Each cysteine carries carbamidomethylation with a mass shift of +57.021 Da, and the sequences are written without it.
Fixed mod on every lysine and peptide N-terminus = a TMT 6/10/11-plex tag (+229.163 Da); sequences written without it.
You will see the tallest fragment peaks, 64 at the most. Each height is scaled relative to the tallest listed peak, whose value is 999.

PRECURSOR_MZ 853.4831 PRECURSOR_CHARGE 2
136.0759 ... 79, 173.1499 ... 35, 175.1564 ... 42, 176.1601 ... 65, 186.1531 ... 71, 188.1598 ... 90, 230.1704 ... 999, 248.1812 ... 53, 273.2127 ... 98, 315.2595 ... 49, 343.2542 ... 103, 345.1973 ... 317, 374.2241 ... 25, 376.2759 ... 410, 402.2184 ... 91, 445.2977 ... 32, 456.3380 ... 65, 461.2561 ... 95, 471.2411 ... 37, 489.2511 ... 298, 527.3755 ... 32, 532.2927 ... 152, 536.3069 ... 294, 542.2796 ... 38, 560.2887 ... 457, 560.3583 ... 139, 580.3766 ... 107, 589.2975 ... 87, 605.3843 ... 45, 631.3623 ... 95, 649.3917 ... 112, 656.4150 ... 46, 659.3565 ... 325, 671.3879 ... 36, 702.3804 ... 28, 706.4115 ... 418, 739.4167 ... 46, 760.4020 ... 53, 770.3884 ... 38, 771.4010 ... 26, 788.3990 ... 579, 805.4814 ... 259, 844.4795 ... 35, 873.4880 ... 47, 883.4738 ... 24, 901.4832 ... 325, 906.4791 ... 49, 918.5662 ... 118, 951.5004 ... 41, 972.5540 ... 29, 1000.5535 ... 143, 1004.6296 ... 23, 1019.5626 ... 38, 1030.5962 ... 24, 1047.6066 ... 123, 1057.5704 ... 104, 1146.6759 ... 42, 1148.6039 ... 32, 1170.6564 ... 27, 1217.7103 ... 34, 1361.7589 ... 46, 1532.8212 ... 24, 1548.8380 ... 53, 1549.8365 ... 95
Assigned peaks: tag ion = 230.1704 | b1 = 345.1973 | a2 = 374.2241 | y1 = 376.2759 | b2 = 402.2184 | a3 = 461.2561 | b3-H2O = 471.2411 | b3 = 489.2511 | a4 = 532.2927 | y2 = 536.3069 | b4-H2O = 542.2796 | b4 = 560.2887 | a5 = 631.3623 | y3 = 649.3917 | b5 = 659.3565 | y4 = 706.4115 | a6 = 760.4020 | b6-H2O = 770.3884 | b6 = 788.3990 | y5 = 805.4814 | precursor-H2O^2+ = 844.4795 | a7 = 873.4880 | b7-H2O = 883.4738 | b7 = 901.4832 | y6 = 918.5662 | a8 = 972.5540 | b8 = 1000.5535 | y7 = 1047.6066 | b9 = 1057.5704 | y8 = 1146.6759 | b10 = 1170.6564 | y9 = 1217.7103 | y11 = 1361.7589
Peptide candidates:
#1 DGSAVEIVGLCK - 0.99
Modifications: only the fixed ones
Elemental formula: C68[13C]8H130N16[15N]2O23S
Calculated mass: 1704.9486 Da
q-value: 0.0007
Observed mass: 1704.952 Da
Residues the ladder does not order: none

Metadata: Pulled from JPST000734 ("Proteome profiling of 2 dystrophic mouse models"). Sampled organism(s): Mus musculus. Experimental condition: strain: C57BL/6 background; material: tibialis anterior muscle; health: mixed: healthy and Duchenne muscular dystrophy models; time: 16 weeks of age; multiplexed genotypes: wild type, mdx, mdx52 (3 mice each); fraction: IEF fraction 30. Protease: trypsin. Measured on Q Exactive (HCD).